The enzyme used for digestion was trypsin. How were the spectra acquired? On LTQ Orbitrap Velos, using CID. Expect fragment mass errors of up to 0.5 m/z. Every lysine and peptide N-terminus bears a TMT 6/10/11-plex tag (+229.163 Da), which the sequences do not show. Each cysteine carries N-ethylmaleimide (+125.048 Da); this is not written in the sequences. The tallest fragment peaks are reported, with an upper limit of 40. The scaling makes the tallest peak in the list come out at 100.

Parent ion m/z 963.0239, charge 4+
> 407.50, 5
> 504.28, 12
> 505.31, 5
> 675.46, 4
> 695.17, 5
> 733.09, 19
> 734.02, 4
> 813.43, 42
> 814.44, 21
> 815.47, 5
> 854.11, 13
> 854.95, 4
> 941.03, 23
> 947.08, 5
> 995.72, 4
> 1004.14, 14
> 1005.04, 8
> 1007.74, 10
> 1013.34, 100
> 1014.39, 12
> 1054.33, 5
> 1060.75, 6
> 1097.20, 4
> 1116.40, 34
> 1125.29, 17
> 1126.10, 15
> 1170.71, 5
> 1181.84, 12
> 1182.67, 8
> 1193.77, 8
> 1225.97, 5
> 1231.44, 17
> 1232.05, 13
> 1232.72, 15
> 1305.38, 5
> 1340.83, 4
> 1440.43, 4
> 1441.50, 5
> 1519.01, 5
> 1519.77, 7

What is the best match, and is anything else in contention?
AMEEMNGKDLEGENIEIVFAKPPDQK (0.99)

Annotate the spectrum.
y5++ 407.50, y2 504.28, y2 13C 505.31, b8++ 675.46, y8++ 695.17, b9++ 733.09, y5 813.43, y5 13C 814.44, b11++ 854.11, b13++ 947.08, b14++ 1004.14, b21+++ 1013.34, b15++ 1060.75, y23+++ 1097.20, b16++ 1125.29, y6 1170.71, b17++ 1181.84, b18++ 1231.44, b21++ 1519.01

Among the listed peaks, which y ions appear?
y2, y5, y6, y8 and y23.